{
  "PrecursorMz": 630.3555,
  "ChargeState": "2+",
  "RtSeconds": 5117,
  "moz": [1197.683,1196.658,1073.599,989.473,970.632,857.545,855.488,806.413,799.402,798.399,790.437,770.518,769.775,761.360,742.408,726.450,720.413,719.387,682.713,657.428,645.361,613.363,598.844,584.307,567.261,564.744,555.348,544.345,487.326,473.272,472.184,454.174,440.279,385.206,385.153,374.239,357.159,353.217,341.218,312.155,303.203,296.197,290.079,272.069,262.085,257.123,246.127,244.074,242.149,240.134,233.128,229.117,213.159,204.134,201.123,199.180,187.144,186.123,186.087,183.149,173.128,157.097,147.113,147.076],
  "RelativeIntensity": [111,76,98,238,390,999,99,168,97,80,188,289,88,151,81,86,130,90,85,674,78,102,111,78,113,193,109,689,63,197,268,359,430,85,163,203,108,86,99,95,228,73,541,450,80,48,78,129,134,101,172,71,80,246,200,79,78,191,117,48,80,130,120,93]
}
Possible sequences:
1) EC(cam)ISLIGLAVGK (prob. 99%)
Modified residues: carbamidomethylation on C2
Mass error: +0.7 ppm
Bonds covered: 10 of 11
Species: Homo sapiens
Neutral mass: 1258.696 Da
Residues the ladder does not order: E1-C2
Ion assignments: 147.113 (y(1)), 157.097 (int. VG), 173.128 (int. IS-CO), 186.123 (y(2)-H2O), 201.123 (int. IS), 204.134 (y(2)), 242.149 (int. GLA), 262.085 (a(2)), 272.069 (b(2)-H2O), 290.079 (b(2)), 303.203 (y(3)), 341.218 (int. GLAV), 374.239 (y(4)), 385.153 (b(3)-H2O), 472.184 (b(4)-H2O), 487.326 (y(5)), 544.345 (y(6)), 657.428 (y(7)), 770.518 (y(8)), 857.545 (y(9)), 970.632 (y(10))

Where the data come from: The sample derives from Homo sapiens. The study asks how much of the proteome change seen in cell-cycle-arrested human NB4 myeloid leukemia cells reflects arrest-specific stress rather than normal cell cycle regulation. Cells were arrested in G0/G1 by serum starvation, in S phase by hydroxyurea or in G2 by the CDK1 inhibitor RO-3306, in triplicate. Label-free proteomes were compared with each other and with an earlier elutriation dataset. Recorded for this sample: strain: NB4; material: cells; medium: RPMI-1640; method: label-free nanoLC-MS/MS, Q Exactive, Top10 HCD. MS2 fragmentation method: HCD.